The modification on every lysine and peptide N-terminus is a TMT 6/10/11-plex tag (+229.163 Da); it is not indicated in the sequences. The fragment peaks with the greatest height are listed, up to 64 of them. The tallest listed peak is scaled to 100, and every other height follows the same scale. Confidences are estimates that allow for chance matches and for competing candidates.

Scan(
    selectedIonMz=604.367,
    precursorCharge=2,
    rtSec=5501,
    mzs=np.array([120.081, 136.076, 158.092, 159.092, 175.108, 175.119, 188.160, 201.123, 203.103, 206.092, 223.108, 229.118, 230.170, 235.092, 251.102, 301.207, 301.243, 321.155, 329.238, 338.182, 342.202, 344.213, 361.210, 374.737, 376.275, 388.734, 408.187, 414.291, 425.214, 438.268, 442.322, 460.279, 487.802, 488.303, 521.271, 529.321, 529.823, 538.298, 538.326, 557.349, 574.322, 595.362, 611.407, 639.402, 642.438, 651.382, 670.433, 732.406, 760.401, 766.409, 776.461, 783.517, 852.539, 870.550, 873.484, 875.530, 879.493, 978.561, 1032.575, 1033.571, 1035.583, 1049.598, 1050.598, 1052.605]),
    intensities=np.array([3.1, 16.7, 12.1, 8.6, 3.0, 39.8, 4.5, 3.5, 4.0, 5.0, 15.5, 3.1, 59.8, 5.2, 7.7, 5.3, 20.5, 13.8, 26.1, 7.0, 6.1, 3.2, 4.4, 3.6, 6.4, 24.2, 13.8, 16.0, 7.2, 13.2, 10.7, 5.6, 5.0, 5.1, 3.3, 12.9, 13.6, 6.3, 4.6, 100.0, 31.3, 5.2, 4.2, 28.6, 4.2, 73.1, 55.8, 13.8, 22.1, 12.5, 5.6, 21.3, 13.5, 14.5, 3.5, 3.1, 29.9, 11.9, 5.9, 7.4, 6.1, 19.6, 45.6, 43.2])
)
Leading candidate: VLDIISYR
Probability: 0.99
Mods: only the fixed ones
Theoretical neutral mass: 1206.7175 Da
Cleavages seen: 7 of 7
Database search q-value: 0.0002
Protein match: 26S proteasome non-ATPase regulatory subunit 5 (CG12096, Q9VYG1)
Protein's organism: Drosophila melanogaster
Observed mass: 1206.719 Da
Order not shown by the fragments: none
Marked peaks: 136.076 immonium Y, 158.092 y1-NH3, 175.119 y1, 201.123 int IS, 223.108 int SY-CO, 229.118 int LD, 230.170 cleaved tag, 251.102 int SY, 301.243 a1, 321.155 y2-NH3, 329.238 b1, 338.182 y2, 342.202 int LDI, 408.187 y3-NH3, 425.214 y3, 442.322 b2, 521.271 y4-NH3, 538.298 y4, 557.349 b3, 595.362 p-H2O++, 642.438 a4, 651.382 y5, 670.433 b4, 766.409 y6, 783.517 b5, 852.539 b6-H2O, 870.550 b6, 879.493 y7

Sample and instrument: The sample was obtained from Drosophila melanogaster. Sample conditions: run type: fraction series; strain: w1118; material: thorax (skeletal muscle), male; mixed conditions: age 1 week and 8 weeks; fraction: 9. The proteins were cleaved with trypsin. Data were collected with HCD fragmentation on Orbitrap Fusion.